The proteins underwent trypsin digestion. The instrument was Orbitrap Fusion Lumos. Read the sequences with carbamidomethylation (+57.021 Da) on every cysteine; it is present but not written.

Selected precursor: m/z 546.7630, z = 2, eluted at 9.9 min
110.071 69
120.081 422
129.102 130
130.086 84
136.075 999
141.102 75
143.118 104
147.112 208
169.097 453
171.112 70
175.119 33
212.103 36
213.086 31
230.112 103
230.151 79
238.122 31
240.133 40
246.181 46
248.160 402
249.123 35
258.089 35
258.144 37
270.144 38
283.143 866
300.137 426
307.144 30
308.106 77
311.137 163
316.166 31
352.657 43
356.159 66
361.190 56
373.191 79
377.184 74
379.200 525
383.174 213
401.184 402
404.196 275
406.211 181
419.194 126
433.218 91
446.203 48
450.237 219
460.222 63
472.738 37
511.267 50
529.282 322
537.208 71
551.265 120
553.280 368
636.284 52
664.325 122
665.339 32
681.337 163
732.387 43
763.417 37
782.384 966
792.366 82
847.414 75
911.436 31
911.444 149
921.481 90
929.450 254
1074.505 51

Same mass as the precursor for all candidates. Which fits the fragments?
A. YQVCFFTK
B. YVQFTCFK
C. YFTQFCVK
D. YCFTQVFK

Candidate C, YFTQFCVK.

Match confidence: firm
Fragment annotation: Imm-Y = 136.075, y6+ = 782.384, a2+ = 283.143, Imm-F = 120.081, y4+ = 553.280, y7+ = 929.450, y1+ = 147.112, y3+ = 406.211, b2+ = 311.137, y5+ = 681.337, y7-H2O+ = 911.444, y1-H2O+ = 129.102, int. TQ = 230.112, y1-NH3+ = 130.086, int. FC = 308.106, int. FTQ = 377.184, int. TQFC = 537.208, y2+ = 246.181, int. TQ-H2O = 212.103, int. FT = 249.123